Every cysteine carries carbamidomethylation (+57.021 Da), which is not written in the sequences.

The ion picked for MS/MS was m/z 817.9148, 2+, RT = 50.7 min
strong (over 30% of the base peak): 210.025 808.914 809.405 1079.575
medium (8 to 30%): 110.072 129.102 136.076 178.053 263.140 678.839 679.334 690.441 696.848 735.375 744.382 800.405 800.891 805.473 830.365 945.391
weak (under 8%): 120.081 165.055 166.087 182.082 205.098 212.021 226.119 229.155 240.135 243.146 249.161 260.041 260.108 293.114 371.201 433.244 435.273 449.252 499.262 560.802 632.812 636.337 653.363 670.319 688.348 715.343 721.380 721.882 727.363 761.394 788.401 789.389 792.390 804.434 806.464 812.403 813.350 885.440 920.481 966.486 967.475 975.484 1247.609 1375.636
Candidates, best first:
1. NKQQSEDDVRRLF 99%
PTMs: none
Calculated monoisotopic mass: 1633.8172 Da
Precursor error: -1.3 ppm
Matched intensity: 47%
Bonds covered: 9 of 12
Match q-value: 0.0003
Taxon: Homo sapiens
Precursor neutral mass: 1633.815 Da
Residues whose order the peaks leave open: N1-K2, S5-E6, V9-R10
Peak labels: 809.405 precursor-NH3++, 808.914 precursor-H2O++, 690.441 y5, 805.473 y6, 830.365 b7, 945.391 b8, 735.375 b12++, 678.839 b11++, 696.848 y11++, 435.273 y3, 920.481 y7, 371.201 b3, 715.343 b6, 1375.636 y11-NH3, 166.087 y1, 226.119 b2-NH3, 1247.609 y10-NH3, 120.081 immonium F, 243.146 b2, 632.812 y10++, 670.319 b11-NH3++, 813.350 b7-NH3, 499.262 b4

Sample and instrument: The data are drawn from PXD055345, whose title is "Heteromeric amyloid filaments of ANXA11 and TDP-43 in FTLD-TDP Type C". The sample originates from Homo sapiens. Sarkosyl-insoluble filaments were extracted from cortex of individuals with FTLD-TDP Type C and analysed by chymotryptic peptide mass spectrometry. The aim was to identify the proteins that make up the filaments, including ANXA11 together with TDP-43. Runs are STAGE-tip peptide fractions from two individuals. Conditions of this sample: material: prefrontal cortex, sarkosyl-insoluble filament extract; clinical group: FTLD-TDP type C; extract: sarkosyl-insoluble, chymotrypsin digest; fraction: 2. Cleavage enzyme: chymotrypsin. Tandem mass spectra were obtained on Q Exactive Plus by means of HCD fragmentation.